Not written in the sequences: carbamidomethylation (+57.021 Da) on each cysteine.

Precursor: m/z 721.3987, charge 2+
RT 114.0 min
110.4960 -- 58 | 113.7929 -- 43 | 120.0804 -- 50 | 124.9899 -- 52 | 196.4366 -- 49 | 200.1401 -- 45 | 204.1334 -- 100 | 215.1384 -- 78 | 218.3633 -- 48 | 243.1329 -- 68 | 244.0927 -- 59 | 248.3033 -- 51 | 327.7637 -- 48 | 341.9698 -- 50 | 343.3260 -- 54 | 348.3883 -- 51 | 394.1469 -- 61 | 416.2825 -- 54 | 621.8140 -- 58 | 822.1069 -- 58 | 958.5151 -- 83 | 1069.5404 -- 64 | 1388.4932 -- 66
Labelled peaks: 204.1334: y2+; 215.1384: a2+; 243.1329: b2+; 416.2825: y4+; 958.5151: y9+; 1069.5404: y10-NH3+
Candidate: ELLQNELGELVGK
Estimated probability: 90%
Competing matches: none close
Modified residues: none | Calculated monoisotopic mass: 1440.7824 Da | Backbone bonds with an ion: 4 of 12 | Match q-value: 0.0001 | Protein's organism: Sparus aurata | Neutral mass: 1440.783 Da | Stretches of unproven order: E1-L2, L3-Q4, N5-E9, L10-V11, G12-K13

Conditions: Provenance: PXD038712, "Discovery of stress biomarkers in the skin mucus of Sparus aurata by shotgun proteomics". The sample was prepared from Sparus aurata. Sample details: material: skin mucus; treatment: hypoxia. Cleavage enzyme: trypsin. Instrument: Q Exactive.